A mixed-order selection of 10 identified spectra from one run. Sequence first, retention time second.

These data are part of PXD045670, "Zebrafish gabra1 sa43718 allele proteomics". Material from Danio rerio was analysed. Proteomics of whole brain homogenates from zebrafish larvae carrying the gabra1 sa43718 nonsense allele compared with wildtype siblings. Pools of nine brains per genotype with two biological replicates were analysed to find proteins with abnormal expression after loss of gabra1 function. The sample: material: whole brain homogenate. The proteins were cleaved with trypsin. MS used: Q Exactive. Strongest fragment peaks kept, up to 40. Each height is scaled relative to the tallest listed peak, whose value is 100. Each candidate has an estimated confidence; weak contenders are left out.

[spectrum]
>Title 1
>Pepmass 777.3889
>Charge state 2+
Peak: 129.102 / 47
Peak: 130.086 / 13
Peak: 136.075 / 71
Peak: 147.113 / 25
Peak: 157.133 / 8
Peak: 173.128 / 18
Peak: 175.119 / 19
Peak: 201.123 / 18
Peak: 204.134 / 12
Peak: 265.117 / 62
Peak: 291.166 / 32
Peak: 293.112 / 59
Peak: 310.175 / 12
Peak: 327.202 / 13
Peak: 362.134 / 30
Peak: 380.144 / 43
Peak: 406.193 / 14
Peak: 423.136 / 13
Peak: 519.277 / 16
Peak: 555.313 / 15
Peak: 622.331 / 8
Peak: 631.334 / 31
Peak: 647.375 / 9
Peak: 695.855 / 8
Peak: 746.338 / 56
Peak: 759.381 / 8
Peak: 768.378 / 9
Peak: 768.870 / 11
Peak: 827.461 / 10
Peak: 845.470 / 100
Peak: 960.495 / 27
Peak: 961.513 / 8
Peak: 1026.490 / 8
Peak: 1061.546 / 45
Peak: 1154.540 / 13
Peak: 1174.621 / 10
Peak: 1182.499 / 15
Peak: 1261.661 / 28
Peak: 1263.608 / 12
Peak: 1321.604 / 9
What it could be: {"YESLTDPTKLDSGK": 0.99}
Matched peaks: 147.113 [y(1)+], 204.134 [y(2)+], 291.166 [y(3)+], 406.193 [y(4)+], 519.277 [y(5)+], 647.375 [y(6)+], 845.470 [y(8)+], 960.495 [y(9)+], 1061.546 [y(10)+], 1174.621 [y(11)+], 1261.661 [y(12)+], 631.334 [y(12)++], 695.855 [y(13)++], 293.112 [b(2)+], 380.144 [b(3)+], 1263.608 [b(11)+], 129.102 [y(1)-H2O+], 130.086 [y(1)-NH3+], 827.461 [y(8)-H2O+], 622.331 [y(12)-H2O++], 362.134 [b(3)-H2O+], 265.117 [a(2)+], 768.378 [prec-H2O++], 768.870 [prec-NH3++], 173.128 [internal SL-CO], 201.123 [internal SL], 327.202 [internal PTK], 555.313 [internal PTKLD], 136.075 [imm. Y]
RT (min): 123.0

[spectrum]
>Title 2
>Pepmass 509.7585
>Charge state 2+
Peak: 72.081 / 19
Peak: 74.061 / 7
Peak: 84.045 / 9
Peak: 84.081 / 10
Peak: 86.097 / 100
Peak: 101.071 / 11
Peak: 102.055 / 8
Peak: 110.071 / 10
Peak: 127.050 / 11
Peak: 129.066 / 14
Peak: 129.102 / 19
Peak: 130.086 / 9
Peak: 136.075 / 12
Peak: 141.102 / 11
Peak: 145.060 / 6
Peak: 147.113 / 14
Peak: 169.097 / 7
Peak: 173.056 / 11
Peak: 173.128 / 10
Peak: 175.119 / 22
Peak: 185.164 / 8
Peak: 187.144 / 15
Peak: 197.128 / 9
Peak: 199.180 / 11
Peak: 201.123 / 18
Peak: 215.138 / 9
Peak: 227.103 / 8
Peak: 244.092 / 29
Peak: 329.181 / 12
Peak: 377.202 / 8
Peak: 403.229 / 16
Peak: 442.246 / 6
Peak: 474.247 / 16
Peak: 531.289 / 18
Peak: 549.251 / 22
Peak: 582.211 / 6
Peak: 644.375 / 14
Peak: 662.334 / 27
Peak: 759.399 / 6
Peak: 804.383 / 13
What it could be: {"AGDILGDTEK": 0.99}
Matched peaks: 147.113 [y(1)+], 377.202 [y(3)+], 549.251 [y(5)+], 662.334 [y(6)+], 129.066 [b(2)+], 244.092 [b(3)+], 129.102 [y(1)-H2O+], 130.086 [y(1)-NH3+], 101.071 [a(2)+], 74.061 [imm. T], 84.045 [imm. E-H2O], 84.081 [imm. K-NH3], 86.097 [imm. L/I], 102.055 [imm. E]
RT (min): 105.9

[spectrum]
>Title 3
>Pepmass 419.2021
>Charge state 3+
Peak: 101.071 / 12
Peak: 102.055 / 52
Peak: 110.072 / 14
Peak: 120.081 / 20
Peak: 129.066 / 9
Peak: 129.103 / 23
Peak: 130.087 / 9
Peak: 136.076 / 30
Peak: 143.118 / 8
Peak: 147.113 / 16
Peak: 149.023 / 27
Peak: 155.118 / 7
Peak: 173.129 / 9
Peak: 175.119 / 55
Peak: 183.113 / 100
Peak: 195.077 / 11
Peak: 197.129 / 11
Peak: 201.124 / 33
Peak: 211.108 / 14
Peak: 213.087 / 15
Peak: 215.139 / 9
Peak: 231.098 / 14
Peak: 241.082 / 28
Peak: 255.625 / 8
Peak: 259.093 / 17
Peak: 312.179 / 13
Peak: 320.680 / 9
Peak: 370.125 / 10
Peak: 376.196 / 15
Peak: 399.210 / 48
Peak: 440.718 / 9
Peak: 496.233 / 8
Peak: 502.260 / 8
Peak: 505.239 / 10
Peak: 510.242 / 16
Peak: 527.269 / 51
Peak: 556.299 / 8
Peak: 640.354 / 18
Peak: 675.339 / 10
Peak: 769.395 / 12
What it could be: {"EVEEEIQSHR": 0.99}
Matched peaks: 175.119 [y(1)+], 312.179 [y(2)+], 399.210 [y(3)+], 527.269 [y(4)+], 640.354 [y(5)+], 320.680 [y(5)++], 769.395 [y(6)+], 510.242 [y(4)-NH3+], 255.625 [y(4)-NH3++], 376.196 [y(6)-H2O++], 440.718 [y(7)-H2O++], 505.239 [y(8)-H2O++], 211.108 [b(2)-H2O+], 102.055 [a(1)+], 201.124 [a(2)+], 231.098 [internal EE-CO], 241.082 [internal EE-H2O], 259.093 [internal EE], 101.071 [imm. Q], 110.072 [imm. H]
RT (min): 89.7

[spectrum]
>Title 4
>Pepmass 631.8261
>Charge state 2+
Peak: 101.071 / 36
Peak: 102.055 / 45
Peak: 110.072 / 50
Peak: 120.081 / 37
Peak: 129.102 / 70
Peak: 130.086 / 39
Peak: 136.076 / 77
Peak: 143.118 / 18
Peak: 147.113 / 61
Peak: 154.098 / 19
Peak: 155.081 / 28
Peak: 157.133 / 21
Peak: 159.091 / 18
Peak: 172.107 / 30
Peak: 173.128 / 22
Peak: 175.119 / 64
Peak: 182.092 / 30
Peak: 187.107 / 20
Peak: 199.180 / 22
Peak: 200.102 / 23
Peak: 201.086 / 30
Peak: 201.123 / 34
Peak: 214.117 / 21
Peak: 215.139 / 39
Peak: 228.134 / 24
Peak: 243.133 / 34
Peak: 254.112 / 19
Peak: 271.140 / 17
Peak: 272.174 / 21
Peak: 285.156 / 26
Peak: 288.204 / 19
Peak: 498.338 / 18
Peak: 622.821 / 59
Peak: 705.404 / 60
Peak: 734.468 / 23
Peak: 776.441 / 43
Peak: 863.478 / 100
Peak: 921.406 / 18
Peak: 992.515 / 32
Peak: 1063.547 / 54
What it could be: {"QAAESAGFNVLR": 0.99}
Matched peaks: 175.119 [y(1)+], 288.204 [y(2)+], 705.404 [y(6)+], 776.441 [y(7)+], 863.478 [y(8)+], 992.515 [y(9)+], 1063.547 [y(10)+], 200.102 [b(2)+], 271.140 [b(3)+], 182.092 [b(2)-H2O+], 254.112 [b(3)-NH3+], 101.071 [a(1)+], 172.107 [a(2)+], 622.821 [prec-H2O++], 201.086 [internal AE], 214.117 [internal NV], 102.055 [imm. E], 120.081 [imm. F]
RT (min): 134.6

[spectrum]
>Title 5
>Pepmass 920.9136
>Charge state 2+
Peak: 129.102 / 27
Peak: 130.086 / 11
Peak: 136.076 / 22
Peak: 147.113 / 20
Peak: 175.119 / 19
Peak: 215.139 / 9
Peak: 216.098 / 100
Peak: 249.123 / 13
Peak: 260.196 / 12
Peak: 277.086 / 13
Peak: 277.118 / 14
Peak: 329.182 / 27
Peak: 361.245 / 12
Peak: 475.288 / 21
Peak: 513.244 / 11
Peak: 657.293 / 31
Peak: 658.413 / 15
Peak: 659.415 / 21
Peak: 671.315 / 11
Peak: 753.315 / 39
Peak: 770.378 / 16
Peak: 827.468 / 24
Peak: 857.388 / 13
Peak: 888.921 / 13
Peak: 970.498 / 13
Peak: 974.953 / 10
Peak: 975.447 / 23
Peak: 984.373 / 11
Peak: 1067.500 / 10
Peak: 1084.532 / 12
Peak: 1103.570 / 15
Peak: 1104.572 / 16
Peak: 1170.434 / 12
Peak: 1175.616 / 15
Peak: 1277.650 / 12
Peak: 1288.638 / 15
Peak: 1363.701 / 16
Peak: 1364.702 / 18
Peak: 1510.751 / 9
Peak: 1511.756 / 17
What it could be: {"FEM[Oxidation]EGFNSLLGSHNDK": 0.99}
Matched peaks: 147.113 [y(1)+], 513.244 [y(4)+], 657.293 [y(6)+], 770.378 [y(7)+], 970.498 [y(9)+], 1084.532 [y(10)+], 1288.638 [y(12)+], 277.118 [b(2)+], 129.102 [y(1)-H2O+], 130.086 [y(1)-NH3+], 1067.500 [y(10)-NH3+], 249.123 [a(2)+]
RT (min): 146.2

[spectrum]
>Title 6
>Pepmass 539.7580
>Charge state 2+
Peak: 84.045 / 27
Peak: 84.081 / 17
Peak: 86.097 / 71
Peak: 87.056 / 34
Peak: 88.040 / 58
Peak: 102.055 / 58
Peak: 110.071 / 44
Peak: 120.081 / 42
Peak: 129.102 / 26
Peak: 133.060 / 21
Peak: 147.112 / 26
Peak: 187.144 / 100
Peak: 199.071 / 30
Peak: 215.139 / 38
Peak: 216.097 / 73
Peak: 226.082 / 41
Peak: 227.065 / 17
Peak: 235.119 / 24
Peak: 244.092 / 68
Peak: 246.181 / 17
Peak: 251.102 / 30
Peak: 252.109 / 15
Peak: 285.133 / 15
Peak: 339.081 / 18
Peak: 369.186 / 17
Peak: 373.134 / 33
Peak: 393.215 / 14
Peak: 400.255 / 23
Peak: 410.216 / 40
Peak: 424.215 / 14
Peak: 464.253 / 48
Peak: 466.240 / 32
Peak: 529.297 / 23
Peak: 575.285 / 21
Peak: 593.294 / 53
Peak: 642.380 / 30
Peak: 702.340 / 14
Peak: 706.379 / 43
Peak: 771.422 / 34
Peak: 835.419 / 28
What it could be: {"NEELEAM[Oxidation]VK": 0.99}
Matched peaks: 147.112 [y(1)+], 246.181 [y(2)+], 393.215 [y(3)+], 464.253 [y(4)+], 593.294 [y(5)+], 706.379 [y(6)+], 835.419 [y(7)+], 244.092 [b(2)+], 373.134 [b(3)+], 129.102 [y(1)-H2O+], 400.255 [y(4)-CH4SO+], 529.297 [y(5)-CH4SO+], 575.285 [y(5)-H2O+], 642.380 [y(6)-CH4SO+], 771.422 [y(7)-CH4SO+], 226.082 [b(2)-H2O+], 227.065 [b(2)-NH3+], 87.056 [a(1)+], 216.097 [a(2)+], 84.045 [imm. E-H2O], 84.081 [imm. K-NH3], 86.097 [imm. L/I], 102.055 [imm. E]
RT (min): 98.5

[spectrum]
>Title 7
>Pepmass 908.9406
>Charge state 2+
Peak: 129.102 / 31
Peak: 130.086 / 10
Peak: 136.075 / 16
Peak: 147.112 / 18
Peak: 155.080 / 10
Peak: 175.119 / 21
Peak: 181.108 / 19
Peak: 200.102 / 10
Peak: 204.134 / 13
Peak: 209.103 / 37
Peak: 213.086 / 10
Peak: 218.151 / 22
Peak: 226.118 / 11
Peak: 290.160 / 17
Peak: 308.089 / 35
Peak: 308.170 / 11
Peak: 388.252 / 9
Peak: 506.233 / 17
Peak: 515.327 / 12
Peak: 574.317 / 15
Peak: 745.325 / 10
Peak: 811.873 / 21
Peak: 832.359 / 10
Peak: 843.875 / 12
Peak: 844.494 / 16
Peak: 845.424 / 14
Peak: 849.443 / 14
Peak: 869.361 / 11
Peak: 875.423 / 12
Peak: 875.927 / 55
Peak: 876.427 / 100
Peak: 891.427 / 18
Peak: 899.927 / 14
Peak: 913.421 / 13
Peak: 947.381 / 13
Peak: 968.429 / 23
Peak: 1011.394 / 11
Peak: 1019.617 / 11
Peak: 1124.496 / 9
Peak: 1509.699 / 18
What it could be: {"HAVSEDTEVFQGEALGK": 0.99}
Matched peaks: 147.112 [y(1)+], 204.134 [y(2)+], 388.252 [y(4)+], 574.317 [y(6)+], 849.443 [y(8)+], 1509.699 [y(14)+], 209.103 [b(2)+], 308.170 [b(3)+], 869.361 [b(8)+], 968.429 [b(9)+], 129.102 [y(1)-H2O+], 130.086 [y(1)-NH3+], 290.160 [b(3)-H2O+], 506.233 [b(5)-H2O+], 181.108 [a(2)+], 899.927 [prec-H2O++]
RT (min): 132.8

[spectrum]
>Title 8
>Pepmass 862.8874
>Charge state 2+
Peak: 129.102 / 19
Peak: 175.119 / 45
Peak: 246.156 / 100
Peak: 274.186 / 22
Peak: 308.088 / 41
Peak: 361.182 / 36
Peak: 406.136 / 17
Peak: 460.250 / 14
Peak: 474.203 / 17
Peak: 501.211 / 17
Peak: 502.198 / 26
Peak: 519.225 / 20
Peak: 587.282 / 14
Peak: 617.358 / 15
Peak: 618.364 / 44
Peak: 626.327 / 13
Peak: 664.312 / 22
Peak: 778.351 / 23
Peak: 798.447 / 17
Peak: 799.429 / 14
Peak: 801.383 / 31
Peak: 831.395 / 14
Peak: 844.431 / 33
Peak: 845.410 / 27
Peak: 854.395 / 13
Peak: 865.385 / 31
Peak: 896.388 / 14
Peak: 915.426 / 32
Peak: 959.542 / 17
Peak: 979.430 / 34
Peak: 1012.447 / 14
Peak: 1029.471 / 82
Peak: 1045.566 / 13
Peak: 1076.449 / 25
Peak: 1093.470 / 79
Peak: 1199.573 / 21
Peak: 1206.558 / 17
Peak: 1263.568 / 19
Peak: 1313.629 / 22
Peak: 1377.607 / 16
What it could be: {"ISM[Oxidation]NGINNSNGM[Oxidation]VDAR": 0.99}
Matched peaks: 175.119 [y(1)+], 246.156 [y(2)+], 361.182 [y(3)+], 460.250 [y(4)+], 664.312 [y(6)+], 778.351 [y(7)+], 865.385 [y(8)+], 979.430 [y(9)+], 1093.470 [y(10)+], 1206.558 [y(11)+], 1263.568 [y(12)+], 1377.607 [y(13)+], 519.225 [b(5)+], 801.383 [y(8)-CH4SO+], 915.426 [y(9)-CH4SO+], 1029.471 [y(10)-CH4SO+], 1076.449 [y(10)-NH3+], 1199.573 [y(12)-CH4SO+], 501.211 [b(5)-H2O+], 502.198 [b(5)-NH3+], 406.136 [internal SM[Oxidation]NG]
RT (min): 99.7

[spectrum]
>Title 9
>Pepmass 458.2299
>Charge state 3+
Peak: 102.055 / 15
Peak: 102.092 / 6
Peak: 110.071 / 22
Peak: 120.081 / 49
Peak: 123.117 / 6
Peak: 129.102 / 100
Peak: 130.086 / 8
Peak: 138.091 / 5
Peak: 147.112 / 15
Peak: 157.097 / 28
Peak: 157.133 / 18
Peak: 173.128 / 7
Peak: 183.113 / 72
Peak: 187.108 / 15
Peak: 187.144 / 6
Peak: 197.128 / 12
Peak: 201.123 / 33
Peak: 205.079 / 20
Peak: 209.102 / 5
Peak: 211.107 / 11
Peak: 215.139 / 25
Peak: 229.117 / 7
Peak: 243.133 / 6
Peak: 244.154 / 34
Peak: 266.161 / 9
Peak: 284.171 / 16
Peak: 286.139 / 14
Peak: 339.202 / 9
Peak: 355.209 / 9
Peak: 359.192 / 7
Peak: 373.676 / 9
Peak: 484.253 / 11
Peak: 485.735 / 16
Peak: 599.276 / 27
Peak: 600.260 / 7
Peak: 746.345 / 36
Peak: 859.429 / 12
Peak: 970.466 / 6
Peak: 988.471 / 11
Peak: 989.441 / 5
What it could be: {"EVGVELFDEAHK": 0.99}
Matched peaks: 147.112 [y(1)+], 284.171 [y(2)+], 355.209 [y(3)+], 484.253 [y(4)+], 599.276 [y(5)+], 746.345 [y(6)+], 373.676 [y(6)++], 859.429 [y(7)+], 988.471 [y(8)+], 229.117 [b(2)+], 286.139 [b(3)+], 129.102 [y(1)-H2O+], 130.086 [y(1)-NH3+], 266.161 [y(2)-H2O+], 970.466 [y(8)-H2O+], 485.735 [y(8)-H2O++], 211.107 [b(2)-H2O+], 102.055 [a(1)+], 201.123 [a(2)+], 157.097 [internal VG], 209.102 [internal AH], 215.139 [internal EL-CO], 243.133 [internal EL], 110.071 [imm. H], 120.081 [imm. F]
RT (min): 142.2

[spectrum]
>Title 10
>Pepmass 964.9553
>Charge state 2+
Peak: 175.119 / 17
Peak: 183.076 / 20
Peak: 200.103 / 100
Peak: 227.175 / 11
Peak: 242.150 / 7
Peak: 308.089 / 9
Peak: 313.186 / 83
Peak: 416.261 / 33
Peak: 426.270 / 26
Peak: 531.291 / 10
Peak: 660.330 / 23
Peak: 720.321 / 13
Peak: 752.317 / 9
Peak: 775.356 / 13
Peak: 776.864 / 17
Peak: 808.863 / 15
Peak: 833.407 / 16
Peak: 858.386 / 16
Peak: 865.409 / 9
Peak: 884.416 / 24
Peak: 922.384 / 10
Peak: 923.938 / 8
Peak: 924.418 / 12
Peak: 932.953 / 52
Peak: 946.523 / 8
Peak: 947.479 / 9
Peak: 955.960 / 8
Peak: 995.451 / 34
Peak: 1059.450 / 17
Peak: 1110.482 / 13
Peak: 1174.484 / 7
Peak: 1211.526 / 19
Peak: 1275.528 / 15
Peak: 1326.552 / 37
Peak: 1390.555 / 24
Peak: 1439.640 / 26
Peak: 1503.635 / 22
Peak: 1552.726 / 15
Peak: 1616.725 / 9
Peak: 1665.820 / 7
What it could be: {"AQILLDTDHM[Oxidation]DEDLQR": 0.99}
Matched peaks: 175.119 [y(1)+], 416.261 [y(3)+], 531.291 [y(4)+], 660.330 [y(5)+], 775.356 [y(6)+], 922.384 [y(7)+], 1059.450 [y(8)+], 1174.484 [y(9)+], 1275.528 [y(10)+], 1390.555 [y(11)+], 1503.635 [y(12)+], 752.317 [y(12)++], 1616.725 [y(13)+], 808.863 [y(13)++], 865.409 [y(14)++], 200.103 [b(2)+], 313.186 [b(3)+], 426.270 [b(4)+], 995.451 [y(8)-CH4SO+], 1110.482 [y(9)-CH4SO+], 1211.526 [y(10)-CH4SO+], 1326.552 [y(11)-CH4SO+], 1439.640 [y(12)-CH4SO+], 720.321 [y(12)-CH4SO++], 1552.726 [y(13)-CH4SO+], 776.864 [y(13)-CH4SO++], 833.407 [y(14)-CH4SO++], 183.076 [b(2)-NH3+], 932.953 [prec-CH4SO++], 227.175 [internal IL], 242.150 [internal QI]
RT (min): 134.3